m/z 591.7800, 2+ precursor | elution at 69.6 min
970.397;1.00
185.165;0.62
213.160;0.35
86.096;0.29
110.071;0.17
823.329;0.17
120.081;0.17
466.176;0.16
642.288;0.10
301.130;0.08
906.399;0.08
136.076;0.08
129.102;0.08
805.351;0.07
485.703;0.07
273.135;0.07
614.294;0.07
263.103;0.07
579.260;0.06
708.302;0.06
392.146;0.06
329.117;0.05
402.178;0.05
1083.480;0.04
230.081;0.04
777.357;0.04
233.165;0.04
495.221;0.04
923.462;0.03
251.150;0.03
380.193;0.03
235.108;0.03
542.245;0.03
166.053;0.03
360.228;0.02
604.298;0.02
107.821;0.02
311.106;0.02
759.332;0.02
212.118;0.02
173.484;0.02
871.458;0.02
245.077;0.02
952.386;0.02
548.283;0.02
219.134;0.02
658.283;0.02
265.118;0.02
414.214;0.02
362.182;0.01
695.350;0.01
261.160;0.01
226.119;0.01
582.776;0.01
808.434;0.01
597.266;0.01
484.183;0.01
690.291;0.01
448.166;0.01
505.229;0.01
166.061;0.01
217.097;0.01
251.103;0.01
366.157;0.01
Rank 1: VIFDEIHYM(ox)
Match confidence: 99%
Modified residues: oxidation on M9
Formula: C55H79N11O16S
Share of listed intensity explained: 86%
Backbone bonds with an ion: 8 of 8
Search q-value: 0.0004
Taxon: Homo sapiens
Measured neutral mass: 1181.545 Da
Identified fragments:
86.096,imm(L/I)
110.071,imm(H)
120.081,imm(F)
136.076,imm(Y)
166.053,y1
185.165,a2
213.160,b2
233.165,int(IF-28)
235.108,int(FD-28)
245.077,int(DE)
251.150,int(IH)
261.160,int(IF)
263.103,int(FD)
265.118,y2-64
273.135,int(HY-28)
301.130,int(HY)
311.106,y2-18
329.117,y2
360.228,b3
362.182,int(EIH-18)
380.193,int(EIH)
392.146,int(FDE)
402.178,y3-64
414.214,int(IHY)
448.166,y3-18
466.176,y3
485.703,y7^2+
495.221,int(DEIH)
505.229,int(IFDE)
542.245,y8^2+
579.260,y4
582.776,precursor-18^2+
604.298,b5
690.291,y5-18
708.302,y5
759.332,y6-64
823.329,y6
906.399,y7-64
952.386,y7-18
970.397,y7
1083.480,y8
Likely interfering peptide: RVYEFLDKL, 2+, precursor 591.83. Ions: b4 548.283, b5 695.350, b6 808.434, b7 923.462

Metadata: Species of origin: Homo sapiens. The sample: run type: fraction series; strain: SK-N-MC expressing HLA-A*02:01; material: cells; health: Ewing sarcoma; treatment: interferon gamma; dose: 100 IU/mL; time: 24 h; extract: HLA class I peptides (bb7.2 immunoprecipitation); fraction: 8. Take into account that no protease digestion was applied to these peptides. For these measurements the instrument was Orbitrap Fusion and fragmentation was done by HCD.